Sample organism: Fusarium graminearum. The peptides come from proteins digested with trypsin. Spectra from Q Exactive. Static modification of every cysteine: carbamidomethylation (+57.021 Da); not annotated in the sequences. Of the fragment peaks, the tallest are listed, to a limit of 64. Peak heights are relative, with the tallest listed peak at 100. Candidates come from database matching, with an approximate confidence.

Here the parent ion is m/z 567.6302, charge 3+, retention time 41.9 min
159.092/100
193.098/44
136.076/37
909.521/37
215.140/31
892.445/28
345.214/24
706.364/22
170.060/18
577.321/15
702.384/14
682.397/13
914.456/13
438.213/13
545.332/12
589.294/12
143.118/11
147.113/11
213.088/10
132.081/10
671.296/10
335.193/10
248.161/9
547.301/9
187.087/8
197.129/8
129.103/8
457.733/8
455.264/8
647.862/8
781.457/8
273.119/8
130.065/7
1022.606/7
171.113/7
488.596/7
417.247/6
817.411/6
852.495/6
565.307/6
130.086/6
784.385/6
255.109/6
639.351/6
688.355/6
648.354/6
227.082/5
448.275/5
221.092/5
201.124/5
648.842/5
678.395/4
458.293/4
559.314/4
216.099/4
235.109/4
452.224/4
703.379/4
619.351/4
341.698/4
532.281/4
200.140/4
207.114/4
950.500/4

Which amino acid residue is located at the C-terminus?
It is lysine (K).

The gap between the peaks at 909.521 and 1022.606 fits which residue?
gap=113.085; residue=leucine or isoleucine (L/I); residue mass=113.084

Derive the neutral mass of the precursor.
Taking the proton mass 1.00728 off the m/z and then multiplying by 3 gives 1699.869 Da.

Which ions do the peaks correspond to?
y1 +K (147.11), y2 +T (248.16), y3 +P (345.21), y4 +L (458.29), y5 +S (545.33), y6 +H (682.40), y6^2 (341.70), y7 +V (781.46), y8 +A (852.50), y9 +G (909.52), y9^2 (455.26), y10 +L (1022.61), y12^2 +TN (619.35), y13^2 +G (647.86), b2 +GY (221.09), y1-18 (129.10), y1-17 (130.09), y13-17^2 (639.35), a2 (193.10), int. LG-28 (143.12), int. LG (171.11), int. SL (201.12), int. TN (216.10), int. GTN-18 (255.11), int. GTN (273.12), immonium Y (136.08), immonium W (159.09)

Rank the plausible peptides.
GYWGTNLGAVHSLPTK (confident, 99%)
Probable second peptide in the scan: KGEPDGSIPDLGDLER (3+, m/z 566.62): y3 (417.25), y5 (589.29), y6 (702.38), b8 (784.39), y7 (817.41), y8 (914.46)